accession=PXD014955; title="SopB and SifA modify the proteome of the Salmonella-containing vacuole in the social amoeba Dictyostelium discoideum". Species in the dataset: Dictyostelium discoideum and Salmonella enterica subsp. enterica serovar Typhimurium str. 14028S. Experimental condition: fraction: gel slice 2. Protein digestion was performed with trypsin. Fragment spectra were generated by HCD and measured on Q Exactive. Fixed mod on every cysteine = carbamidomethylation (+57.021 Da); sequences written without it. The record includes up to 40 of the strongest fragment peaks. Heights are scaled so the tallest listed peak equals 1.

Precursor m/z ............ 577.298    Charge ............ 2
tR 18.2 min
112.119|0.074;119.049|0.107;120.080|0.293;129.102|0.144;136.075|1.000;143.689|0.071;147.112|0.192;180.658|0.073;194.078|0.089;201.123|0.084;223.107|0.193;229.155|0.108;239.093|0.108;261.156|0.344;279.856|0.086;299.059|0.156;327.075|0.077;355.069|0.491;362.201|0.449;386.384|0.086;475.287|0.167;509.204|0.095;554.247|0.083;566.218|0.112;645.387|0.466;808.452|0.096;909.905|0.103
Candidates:
1) (pyro)-QFSYGLITNK (0.99)
Elemental formula: C54H80N12O16 | Monoisotopic mass: 1152.5815 Da | Share of listed intensity explained: 63% | Backbone bonds with an ion: 7 of 9 | Observed mass: 1152.581 Da | Residues whose order the peaks leave open: Q1-S3
Peak labels:
147.11 y1
261.16 y2
362.20 y3
475.29 y4
645.39 y6
808.45 y7
509.20 b4
566.22 b5
129.10 y1-H2O
120.08 imm(F)
136.08 imm(Y)